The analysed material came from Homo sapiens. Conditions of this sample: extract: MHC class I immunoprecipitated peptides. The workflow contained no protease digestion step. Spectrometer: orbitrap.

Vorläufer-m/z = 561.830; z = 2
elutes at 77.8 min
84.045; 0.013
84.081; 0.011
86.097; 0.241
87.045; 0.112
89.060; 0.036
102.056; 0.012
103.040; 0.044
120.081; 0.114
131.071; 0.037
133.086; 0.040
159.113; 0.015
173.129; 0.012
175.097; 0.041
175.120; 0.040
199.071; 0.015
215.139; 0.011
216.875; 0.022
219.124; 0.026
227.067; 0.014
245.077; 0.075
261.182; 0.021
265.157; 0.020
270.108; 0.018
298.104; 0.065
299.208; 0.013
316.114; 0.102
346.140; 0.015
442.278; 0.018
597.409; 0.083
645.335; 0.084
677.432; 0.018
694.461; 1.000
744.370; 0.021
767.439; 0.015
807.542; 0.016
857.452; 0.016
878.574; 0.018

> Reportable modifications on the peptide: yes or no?
Nope.

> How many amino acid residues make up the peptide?
10 amino acid residues.

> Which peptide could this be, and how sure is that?
EDALPPIVLR
Conf.: 0.99

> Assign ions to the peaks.
E-H2O immonium = 84.045 | L/I immonium = 86.097 | a1+ = 102.056 | y1+ = 175.120 | b2-H2O+ = 227.067 | b2+ = 245.077 | b3-H2O+ = 298.104 | y5++ = 299.208 | b3+ = 316.114 | y5+ = 597.409 | y6-NH3+ = 677.432 | y6+ = 694.461 | y7+ = 807.542

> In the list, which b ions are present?
b2 and b3.